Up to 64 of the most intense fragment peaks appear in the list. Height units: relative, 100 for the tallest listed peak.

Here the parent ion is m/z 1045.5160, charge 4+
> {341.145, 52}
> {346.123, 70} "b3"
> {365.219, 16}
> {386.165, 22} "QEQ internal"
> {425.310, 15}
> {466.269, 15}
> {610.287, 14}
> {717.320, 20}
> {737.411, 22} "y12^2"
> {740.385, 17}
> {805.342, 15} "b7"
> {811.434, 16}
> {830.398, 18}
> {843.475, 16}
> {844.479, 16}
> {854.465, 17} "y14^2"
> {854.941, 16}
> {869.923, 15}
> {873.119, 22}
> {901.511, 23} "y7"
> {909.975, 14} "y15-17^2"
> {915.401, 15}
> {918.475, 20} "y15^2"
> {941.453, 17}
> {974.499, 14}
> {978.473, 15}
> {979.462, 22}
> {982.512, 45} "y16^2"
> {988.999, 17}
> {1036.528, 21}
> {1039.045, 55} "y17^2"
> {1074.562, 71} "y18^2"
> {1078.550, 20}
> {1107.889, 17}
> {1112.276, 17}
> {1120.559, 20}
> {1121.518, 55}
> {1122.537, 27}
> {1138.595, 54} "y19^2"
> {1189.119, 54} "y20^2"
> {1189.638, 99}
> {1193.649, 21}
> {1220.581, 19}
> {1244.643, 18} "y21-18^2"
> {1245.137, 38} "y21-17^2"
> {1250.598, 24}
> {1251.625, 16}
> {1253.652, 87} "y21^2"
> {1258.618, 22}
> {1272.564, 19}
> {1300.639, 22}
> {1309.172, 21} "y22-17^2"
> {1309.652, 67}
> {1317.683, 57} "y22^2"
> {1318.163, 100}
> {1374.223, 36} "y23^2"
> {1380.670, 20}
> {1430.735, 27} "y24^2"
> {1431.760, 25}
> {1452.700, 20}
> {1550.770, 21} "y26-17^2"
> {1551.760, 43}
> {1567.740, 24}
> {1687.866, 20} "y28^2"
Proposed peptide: SEEMQTVQ[Deamidated]QEQLLQETQALQQSFLSEKDSLLQRER [very weak, 30%]; or SEEMQTVQQ[Deamidated]EQLLQETQALQQSFLSEKDSLLQRER [very weak, 25%]; or SEEMQTVQQEQ[Deamidated]LLQETQALQQSFLSEKDSLLQRER [very weak, 20%]; or SEEMQTVQQEQLLQETQALQQSFLSEKDSLLQRER selected as M+1 [very weak, 5%]
Protein: Plectin (PLEC, Q15149) | Protein's organism: Homo sapiens | Precursor neutral mass: 4178.035 Da

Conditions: Sample from Homo sapiens. The sample: clinical group: rheumatoid arthritis; material: CD14+ monocytes; method: LC-MS/MS Q Exactive. The protease used was trypsin. The spectra were recorded with HCD fragmentation.